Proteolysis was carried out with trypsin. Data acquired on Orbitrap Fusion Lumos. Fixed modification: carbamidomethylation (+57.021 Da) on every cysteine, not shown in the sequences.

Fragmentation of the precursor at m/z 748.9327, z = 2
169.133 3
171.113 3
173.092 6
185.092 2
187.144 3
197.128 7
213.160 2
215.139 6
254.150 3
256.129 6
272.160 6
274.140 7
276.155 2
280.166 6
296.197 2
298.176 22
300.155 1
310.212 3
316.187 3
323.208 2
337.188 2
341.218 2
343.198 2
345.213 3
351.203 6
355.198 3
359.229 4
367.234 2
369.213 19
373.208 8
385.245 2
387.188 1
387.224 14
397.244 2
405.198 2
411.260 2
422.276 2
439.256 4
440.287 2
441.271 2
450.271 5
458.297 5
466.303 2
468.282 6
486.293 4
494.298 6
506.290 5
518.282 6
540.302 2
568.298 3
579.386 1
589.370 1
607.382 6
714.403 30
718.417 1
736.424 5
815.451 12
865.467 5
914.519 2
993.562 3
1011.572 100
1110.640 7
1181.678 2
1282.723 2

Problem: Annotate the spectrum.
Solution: internal AV = 171.11, internal TA = 173.09, a2 = 187.14, b2-H2O = 197.13, internal VI = 213.16, b2 = 215.14, internal TAV-H2O = 254.15, internal TTA-H2O = 256.13, internal TAV = 272.16, internal TTA = 274.14, y2 = 276.16, internal VPV = 296.20, b3-H2O = 298.18, internal PVI = 310.21, b3 = 316.19, a4 = 359.23, internal AVPV = 367.23, b4-H2O = 369.21, internal TTAV = 373.21, y3-H2O = 387.19, b4 = 387.22, internal VPVT = 397.24, y3 = 405.20, internal TPVI = 411.26, internal PVIE = 439.26, a5 = 458.30, b5-H2O = 468.28, b5 = 486.29, internal PVTPV = 494.30, y9^2 = 506.29, y4 = 518.28, internal PVIEE = 568.30, internal PVTPVI = 607.38, y6 = 714.40, y7 = 815.45, y8 = 914.52, y9-H2O = 993.56, y9 = 1011.57, y10 = 1110.64, y11 = 1181.68, y12 = 1282.72

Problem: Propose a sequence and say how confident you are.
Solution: LTTAVPVTPVIEEK (prob. 99%)

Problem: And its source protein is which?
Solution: ATP synthase subunit delta (atpH, A0A2D3L419), residues 112 to 125.

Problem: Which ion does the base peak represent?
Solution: The peak at m/z 1011.572 comes from y9, that is, the last 9 residues (PVTPVIEEK), charge 1+.